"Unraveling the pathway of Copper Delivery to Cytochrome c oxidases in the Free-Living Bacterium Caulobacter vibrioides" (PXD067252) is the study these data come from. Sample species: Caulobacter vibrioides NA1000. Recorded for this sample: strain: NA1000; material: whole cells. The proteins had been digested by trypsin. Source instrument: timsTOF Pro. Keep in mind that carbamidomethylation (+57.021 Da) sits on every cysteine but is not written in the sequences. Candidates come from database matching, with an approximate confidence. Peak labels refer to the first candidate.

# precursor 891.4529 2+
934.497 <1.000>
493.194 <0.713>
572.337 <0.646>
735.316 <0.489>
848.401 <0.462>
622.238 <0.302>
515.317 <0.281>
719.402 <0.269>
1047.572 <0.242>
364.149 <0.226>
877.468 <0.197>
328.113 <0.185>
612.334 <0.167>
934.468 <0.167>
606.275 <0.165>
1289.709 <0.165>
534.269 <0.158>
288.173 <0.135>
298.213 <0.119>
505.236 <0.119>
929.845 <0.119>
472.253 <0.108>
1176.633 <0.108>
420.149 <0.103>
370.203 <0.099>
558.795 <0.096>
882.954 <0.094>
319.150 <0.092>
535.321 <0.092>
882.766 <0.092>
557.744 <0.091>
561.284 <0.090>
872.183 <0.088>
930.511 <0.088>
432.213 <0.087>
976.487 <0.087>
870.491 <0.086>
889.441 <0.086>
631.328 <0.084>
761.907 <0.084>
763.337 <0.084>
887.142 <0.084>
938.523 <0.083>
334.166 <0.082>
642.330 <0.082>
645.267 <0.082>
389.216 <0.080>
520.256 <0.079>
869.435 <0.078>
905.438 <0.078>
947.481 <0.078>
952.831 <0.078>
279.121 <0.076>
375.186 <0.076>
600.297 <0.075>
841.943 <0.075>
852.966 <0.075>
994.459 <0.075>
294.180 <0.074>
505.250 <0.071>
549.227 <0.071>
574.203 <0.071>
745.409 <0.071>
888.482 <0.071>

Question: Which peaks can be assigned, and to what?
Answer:
y5	515.32
y6 +G	572.34
y7 +F	719.40
y9 +SA	877.47
y10 +G	934.50
y11 +I	1047.57
y12 +E	1176.63
y13 +I	1289.71
b3 +TDF	364.15
b4 +E	493.19
b5 +I	606.28
b6 +E	735.32
b7 +I	848.40

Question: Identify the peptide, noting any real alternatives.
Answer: TDFEIEIGSAFGPLTGK
Conf.: very strong, 99%